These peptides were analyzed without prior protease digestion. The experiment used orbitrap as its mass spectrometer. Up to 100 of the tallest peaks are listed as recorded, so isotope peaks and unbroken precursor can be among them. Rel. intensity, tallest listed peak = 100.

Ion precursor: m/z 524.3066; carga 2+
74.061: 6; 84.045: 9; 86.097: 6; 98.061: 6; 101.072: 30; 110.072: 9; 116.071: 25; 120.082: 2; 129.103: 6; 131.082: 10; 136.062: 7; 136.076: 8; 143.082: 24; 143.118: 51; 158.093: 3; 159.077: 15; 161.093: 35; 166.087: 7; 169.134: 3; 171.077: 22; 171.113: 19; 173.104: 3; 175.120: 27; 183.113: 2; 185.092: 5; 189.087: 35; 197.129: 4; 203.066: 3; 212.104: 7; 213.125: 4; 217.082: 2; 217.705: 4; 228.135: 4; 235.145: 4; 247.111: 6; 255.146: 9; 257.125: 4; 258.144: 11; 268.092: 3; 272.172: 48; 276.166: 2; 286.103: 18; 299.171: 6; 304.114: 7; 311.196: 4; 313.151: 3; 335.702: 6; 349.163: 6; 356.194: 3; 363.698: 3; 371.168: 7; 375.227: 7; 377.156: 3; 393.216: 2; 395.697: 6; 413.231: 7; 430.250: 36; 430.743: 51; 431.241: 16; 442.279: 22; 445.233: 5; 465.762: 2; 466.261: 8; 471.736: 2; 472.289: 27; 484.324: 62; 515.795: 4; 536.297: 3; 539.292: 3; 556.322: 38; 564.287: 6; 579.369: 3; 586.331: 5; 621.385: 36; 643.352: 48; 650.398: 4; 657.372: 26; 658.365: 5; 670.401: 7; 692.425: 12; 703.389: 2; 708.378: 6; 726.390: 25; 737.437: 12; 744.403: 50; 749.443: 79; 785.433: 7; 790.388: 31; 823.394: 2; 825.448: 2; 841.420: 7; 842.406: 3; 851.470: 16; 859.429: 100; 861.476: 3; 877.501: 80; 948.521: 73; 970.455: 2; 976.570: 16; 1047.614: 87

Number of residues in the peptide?
Residue count: 10.

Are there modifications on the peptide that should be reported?
No modifications to list.

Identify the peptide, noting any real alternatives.
AVQGAHPVLR (0.99)

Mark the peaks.
y1 = 175.120; y4 = 484.324; y5 = 621.385; y5^2 = 311.196; y6 = 692.425; y7 = 749.443; y7^2 = 375.227; y8 = 877.501; y9 = 976.570; b2 = 171.113; b3 = 299.171; b4 = 356.194; b6 = 564.287; y1-17 = 158.093; y8-17^2 = 430.743; a2 = 143.118; a6 = 536.297; precursor-17^2 = 515.795; precursor = 1047.614; internal QGA = 257.125; imm(Q-17) = 84.045; imm(L/I) = 86.097; imm(Q) = 101.072; imm(H) = 110.072; y8-17^2 13C = 431.241

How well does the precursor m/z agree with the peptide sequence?
Calc. m/z 524.3065, error +0.1 ppm.

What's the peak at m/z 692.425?
The peak at m/z 692.425 is y6: the last 6 residues (AHPVLR), charge 1+.